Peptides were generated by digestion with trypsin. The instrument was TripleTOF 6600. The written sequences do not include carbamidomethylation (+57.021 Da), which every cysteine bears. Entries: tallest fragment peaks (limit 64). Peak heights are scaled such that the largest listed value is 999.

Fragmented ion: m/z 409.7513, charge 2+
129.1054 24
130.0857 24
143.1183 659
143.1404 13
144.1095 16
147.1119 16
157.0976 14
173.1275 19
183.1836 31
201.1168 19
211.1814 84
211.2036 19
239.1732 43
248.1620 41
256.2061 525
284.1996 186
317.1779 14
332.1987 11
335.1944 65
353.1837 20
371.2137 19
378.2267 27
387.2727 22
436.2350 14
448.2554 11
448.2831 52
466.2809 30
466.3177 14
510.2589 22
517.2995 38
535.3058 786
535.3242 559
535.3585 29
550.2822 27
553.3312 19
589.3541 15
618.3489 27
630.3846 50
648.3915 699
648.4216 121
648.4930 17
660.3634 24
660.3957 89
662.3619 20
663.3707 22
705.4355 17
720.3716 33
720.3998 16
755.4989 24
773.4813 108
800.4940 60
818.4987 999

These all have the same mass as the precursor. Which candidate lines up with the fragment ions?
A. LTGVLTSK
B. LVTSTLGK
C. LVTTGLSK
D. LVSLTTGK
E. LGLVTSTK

(E)

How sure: high, 99%
Peak annotations:
- precursor, 818.50
- y5, 535.31
- y6, 648.39
- a2, 143.12
- a3, 256.21
- b3, 284.20
- y3, 335.19
- y6-H2O, 630.38
- y2, 248.16
- y5-H2O, 517.30
- y1-NH3, 130.09
- b6-H2O, 553.33
- y1, 147.11
- y3-H2O, 317.18
- y4, 436.24